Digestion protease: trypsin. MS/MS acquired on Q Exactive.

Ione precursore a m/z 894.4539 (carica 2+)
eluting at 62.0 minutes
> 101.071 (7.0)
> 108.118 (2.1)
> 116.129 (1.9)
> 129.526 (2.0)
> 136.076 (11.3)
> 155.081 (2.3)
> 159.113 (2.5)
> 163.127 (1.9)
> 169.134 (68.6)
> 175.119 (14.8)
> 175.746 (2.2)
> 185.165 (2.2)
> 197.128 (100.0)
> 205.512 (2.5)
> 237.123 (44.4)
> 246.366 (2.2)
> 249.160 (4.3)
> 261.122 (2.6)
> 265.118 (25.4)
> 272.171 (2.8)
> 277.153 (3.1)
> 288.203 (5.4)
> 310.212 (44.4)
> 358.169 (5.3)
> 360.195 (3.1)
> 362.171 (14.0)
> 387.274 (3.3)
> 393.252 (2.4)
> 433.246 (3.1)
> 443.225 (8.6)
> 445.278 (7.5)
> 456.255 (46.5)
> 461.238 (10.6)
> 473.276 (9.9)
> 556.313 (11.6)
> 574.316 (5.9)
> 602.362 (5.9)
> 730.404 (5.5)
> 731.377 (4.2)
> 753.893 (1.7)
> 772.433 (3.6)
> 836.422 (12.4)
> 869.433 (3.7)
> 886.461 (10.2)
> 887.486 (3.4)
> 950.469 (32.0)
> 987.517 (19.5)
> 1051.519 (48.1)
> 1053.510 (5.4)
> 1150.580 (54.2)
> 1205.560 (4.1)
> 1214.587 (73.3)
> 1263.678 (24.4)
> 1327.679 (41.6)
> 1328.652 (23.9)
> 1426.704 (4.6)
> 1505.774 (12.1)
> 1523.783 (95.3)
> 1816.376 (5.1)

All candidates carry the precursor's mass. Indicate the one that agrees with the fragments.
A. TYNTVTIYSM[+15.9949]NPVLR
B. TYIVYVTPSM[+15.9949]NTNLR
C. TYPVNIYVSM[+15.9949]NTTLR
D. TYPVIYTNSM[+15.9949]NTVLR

The answer is D, TYPVIYTNSM[+15.9949]NTVLR. b and y ions with a match: 5 for A, 4 for B, 7 for C and 14 for D.

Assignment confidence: confident
Peak identities: 197.128 [internal PV] | 1523.783 [y13] | 1214.587 [y10] | 169.134 [internal PV-CO] | 1150.580 [y10-CH4SO] | 1051.519 [y9] | 310.212 [internal PVI] | 237.123 [a2] | 1327.679 [y11] | 950.469 [y8] | 265.118 [b2] | 987.517 [y9-CH4SO] | 175.119 [y1] | 362.171 [b3] | 836.422 [y7] | 1505.774 [y13-H2O] | 556.313 [b5-H2O] | 136.076 [imm. Y] | 461.238 [b4] | 473.276 [internal YPVI] | 443.225 [b4-H2O] | 574.316 [b5] | 602.362 [y5] | 288.203 [y2] | 249.160 [internal IY-CO] | 731.377 [y6-H2O] | 772.433 [y7-CH4SO] | 387.274 [y3] | 277.153 [internal IY] | 433.246 [a4] | 261.122 [internal YP] | 753.893 [y13-NH3^2]